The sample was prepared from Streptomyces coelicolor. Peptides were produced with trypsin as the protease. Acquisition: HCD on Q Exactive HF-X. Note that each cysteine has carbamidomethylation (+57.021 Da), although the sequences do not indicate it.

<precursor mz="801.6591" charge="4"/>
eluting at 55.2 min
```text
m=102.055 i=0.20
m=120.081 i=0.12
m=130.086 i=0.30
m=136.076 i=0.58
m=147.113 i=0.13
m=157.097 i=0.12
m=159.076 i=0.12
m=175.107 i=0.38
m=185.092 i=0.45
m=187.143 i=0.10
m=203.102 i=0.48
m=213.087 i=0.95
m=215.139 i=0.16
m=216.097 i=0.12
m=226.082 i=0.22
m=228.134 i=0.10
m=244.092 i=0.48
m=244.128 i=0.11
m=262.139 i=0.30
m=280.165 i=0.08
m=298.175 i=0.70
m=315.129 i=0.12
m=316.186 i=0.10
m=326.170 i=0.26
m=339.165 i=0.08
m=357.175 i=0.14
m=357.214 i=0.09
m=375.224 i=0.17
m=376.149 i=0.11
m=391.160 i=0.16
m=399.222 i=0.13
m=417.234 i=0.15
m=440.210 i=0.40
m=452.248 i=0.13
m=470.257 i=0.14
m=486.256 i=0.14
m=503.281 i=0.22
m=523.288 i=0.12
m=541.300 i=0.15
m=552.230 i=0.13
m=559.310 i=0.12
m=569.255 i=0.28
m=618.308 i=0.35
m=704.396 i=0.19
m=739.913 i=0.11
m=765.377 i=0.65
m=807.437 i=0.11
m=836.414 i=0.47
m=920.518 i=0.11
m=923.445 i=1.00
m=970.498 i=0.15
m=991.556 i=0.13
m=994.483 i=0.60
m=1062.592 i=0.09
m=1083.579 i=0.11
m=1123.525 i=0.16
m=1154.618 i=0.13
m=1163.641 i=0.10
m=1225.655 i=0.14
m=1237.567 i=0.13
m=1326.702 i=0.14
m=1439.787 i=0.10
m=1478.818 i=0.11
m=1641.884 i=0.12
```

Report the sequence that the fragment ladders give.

Precursor m/z = 801.6591, charge = 4+, neutral mass = 3202.607 Da.

The y-ion series, read from the C-terminus, with a start of 19.018 (water plus a proton):
y1 147.113: +128.095 = K
y2 262.139: +115.026 = D
y3 375.224: +113.085 = L/I
y4 503.281: +128.057 = Q
y5 618.308: +115.027 = D
y6 765.377: +147.069 = F
y7 836.414: +71.037 = A
y8 923.445: +87.031 = S
y9 994.483: +71.038 = A
y10 1123.525: +129.042 = E
y11 1237.567: +114.042 = N
From the last y ion to the whole peptide (MH+): 1966.05 = residues not identified by this step

b-ion series, N-terminus onward, starting at 1.007 (a proton):
b2 203.102: +202.095 = a mass that would fit A + M, or T + T
b3 316.186: +113.084 = L/I
b4 417.234: +101.048 = T
b6 559.310: +142.076 = maybe A + A
b? 1478.818: +919.508 = residues not identified by this step
b? 1641.884: +163.066 = Y

Between the cleavages of b 1641.884 and y 1237.567, by the precursor mass: 325.17 = residues not identified by this step

These singly charged ions give only part of the sequence: [202.095 Da]LT[142.076 Da][919.508 Da]Y[325.17 Da]NEASAFDQLDK. L = Leu or Ile.

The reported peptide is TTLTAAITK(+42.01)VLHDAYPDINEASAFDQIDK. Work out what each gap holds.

TT accounts for the 202.095 gap (calc. 202.095).
AA accounts for the 142.076 gap (calc. 142.074).
ITK(+42.01)VLHDA accounts for the 919.508 gap (calc. 919.513).
PDI accounts for the 325.17 gap (calc. 325.164).
Calculated mass 3202.603 Da; observed 3202.607 Da.

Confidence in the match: secure
Identified fragments:
y8	923.445
PD internal	213.087
b3-H2O	298.175
y6	765.377
y9	994.483
imm(Y)	136.076
b2	203.102
NE internal	244.092
y7	836.414
b2-H2O	185.092
PDIN internal	440.210
a2	175.107
y5	618.308
y2	262.139
y1-NH3	130.086
PDINE internal	569.255
PDI internal	326.170
NE-H2O internal	226.082
y4	503.281
imm(E)	102.055
b13(2+)	704.396
y3	375.224
y10	1123.525
FDQ internal	391.160
TL internal	215.139
b6-H2O	541.300
b4	417.234
b5-H2O	470.257
y4-NH3	486.256
INE internal	357.175
y11	1237.567
b4-H2O	399.222
y1	147.113
b15	1641.884
imm(F)	120.081
AS internal	159.076
NEA internal	315.129
b6	559.310
NE-CO internal	216.097
b14	1478.818
YPD internal	376.149
y2-H2O	244.128
b14(2+)	739.913
IN internal	228.134
b3	316.186
TL-CO internal	187.143
y3-H2O	357.214
INE-H2O internal	339.165